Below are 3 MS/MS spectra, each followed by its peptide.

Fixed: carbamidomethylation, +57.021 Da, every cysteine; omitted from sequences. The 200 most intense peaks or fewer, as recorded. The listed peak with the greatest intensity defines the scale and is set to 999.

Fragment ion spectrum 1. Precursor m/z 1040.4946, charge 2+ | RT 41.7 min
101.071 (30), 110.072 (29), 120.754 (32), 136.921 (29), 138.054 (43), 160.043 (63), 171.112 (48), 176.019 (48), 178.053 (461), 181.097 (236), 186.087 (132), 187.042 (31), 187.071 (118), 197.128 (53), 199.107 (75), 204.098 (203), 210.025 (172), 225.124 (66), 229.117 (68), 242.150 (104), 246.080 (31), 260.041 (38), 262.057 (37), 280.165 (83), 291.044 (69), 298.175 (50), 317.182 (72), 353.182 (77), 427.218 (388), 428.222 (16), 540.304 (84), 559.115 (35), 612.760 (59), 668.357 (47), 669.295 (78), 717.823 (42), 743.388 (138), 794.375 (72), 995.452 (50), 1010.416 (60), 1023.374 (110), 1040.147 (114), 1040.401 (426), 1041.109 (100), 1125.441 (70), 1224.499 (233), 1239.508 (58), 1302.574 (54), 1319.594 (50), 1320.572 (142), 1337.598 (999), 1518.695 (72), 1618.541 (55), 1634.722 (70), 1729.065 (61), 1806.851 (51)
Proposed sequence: VPPNNSNAAEDDLPTVELQG (probable)
Precursor mass error: -0.5 ppm
Matched intensity: 48%
Cleavages seen: 6 of 19
Precursor neutral mass: 2078.975 Da
Explained peaks:
204.098 → y2
317.182 → y3
743.388 → y7
197.128 → b2
794.375 → b8
1224.499 → b12
1337.598 → b13
186.087 → y2-H2O
187.071 → y2-NH3
1319.594 → b13-H2O
1320.572 → b13-NH3
1518.695 → b15-NH3
280.165 → internal PTV-H2O
298.175 → internal PTV
427.218 → internal DLPT
540.304 → internal PTVEL
668.357 → internal PTVELQ
101.071 → Imm-Q
428.222 → internal DLPT iso1

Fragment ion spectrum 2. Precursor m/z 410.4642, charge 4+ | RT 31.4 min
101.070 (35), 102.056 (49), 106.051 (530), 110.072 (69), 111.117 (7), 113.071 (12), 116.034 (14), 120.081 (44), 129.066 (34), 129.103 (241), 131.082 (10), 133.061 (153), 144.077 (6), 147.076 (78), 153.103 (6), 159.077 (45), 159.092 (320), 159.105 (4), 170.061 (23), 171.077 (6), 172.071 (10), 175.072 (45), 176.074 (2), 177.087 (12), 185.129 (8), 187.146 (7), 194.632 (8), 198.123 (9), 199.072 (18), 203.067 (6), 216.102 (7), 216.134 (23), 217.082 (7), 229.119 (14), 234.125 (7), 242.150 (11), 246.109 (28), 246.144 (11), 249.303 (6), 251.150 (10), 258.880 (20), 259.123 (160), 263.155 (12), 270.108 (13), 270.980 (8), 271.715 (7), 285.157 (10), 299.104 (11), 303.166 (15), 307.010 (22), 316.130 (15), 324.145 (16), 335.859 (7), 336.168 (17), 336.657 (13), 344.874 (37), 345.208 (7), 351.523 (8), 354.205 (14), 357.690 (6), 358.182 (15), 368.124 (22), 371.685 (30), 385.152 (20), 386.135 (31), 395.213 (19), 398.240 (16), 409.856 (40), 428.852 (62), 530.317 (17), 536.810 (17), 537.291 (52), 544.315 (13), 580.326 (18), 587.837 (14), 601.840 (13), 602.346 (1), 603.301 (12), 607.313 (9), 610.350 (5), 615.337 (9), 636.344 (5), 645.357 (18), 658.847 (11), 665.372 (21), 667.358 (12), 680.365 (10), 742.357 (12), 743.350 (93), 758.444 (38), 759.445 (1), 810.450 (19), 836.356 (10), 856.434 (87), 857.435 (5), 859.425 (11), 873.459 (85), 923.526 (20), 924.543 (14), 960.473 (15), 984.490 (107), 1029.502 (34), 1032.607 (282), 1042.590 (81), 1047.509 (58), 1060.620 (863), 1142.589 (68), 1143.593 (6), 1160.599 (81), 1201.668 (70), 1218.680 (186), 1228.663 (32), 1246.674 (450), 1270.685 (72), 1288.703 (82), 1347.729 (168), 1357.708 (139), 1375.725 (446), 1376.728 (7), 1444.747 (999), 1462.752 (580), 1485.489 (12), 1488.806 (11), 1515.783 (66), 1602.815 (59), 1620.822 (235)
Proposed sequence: SSKITHRIHWESAS (confident)
Precursor mass error: +0.2 ppm
Matched intensity: 67%
Cleavages seen: 9 of 13
Precursor neutral mass: 1637.828 Da
Explained peaks:
106.051 → y1
177.087 → y2
175.072 → b2
303.166 → b3
810.450 → b7
923.526 → b8
1060.620 → b9
354.205 → b9^3
1246.674 → b10
1375.725 → b11
1462.752 → b12
159.077 → y2-H2O
246.109 → y3-H2O
603.301 → y10-H2O^2
285.157 → b3-H2O
398.240 → b4-H2O
636.344 → b6-H2O
1042.590 → b9-H2O
1228.663 → b10-H2O
615.337 → b10-NH3^2
1357.708 → b11-H2O
1444.747 → b12-H2O
1515.783 → b13-H2O
147.076 → a2
1032.607 → a9
1218.680 → a10
1347.729 → a11
198.123 → internal SK-H2O
199.072 → internal ES-H2O
216.134 → internal SK
217.082 → internal ES
251.150 → internal IH
316.130 → internal WE
324.145 → internal HW
395.213 → internal THR
102.056 → Imm-E
110.072 → Imm-H
159.092 → Imm-W
176.074 → b2 iso1
1376.728 → b11 iso1

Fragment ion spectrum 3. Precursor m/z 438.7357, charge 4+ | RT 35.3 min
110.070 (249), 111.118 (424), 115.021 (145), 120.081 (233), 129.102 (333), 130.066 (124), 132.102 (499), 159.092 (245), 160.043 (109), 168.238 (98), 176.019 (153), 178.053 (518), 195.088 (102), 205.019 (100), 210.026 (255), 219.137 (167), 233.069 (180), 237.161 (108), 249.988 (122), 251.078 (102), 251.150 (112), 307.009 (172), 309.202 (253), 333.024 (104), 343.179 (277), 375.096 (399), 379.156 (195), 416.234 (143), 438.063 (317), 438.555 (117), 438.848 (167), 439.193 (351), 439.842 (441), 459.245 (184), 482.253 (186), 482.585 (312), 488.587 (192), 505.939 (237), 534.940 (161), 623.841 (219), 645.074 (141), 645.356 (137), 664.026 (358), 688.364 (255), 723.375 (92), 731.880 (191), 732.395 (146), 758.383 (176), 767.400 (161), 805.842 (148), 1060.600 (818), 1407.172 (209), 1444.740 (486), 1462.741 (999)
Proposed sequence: SSKITHRIHWESASL (probable)
Precursor mass error: +1.3 ppm
Matched intensity: 36%
Cleavages seen: 6 of 14
Precursor neutral mass: 1750.914 Da
Explained peaks:
132.102 → y1
219.137 → y2
1060.600 → b9
623.841 → b10^2
416.234 → b10^3
688.364 → b11^2
459.245 → b11^3
1462.741 → b12
731.880 → b12^2
767.400 → b13^2
1444.740 → b12-H2O
251.150 → internal IH
110.070 → Imm-H
159.092 → Imm-W

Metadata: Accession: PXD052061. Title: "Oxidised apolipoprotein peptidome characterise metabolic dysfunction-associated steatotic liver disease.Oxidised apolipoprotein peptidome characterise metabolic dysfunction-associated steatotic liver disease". Sampled organism(s): Homo sapiens. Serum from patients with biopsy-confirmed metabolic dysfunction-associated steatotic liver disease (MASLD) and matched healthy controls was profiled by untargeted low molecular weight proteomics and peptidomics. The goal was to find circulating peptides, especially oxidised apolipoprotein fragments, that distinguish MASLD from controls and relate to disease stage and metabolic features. Sample conditions: material: serum. There was no protease digestion in this experiment. The measurements were made on Q Exactive.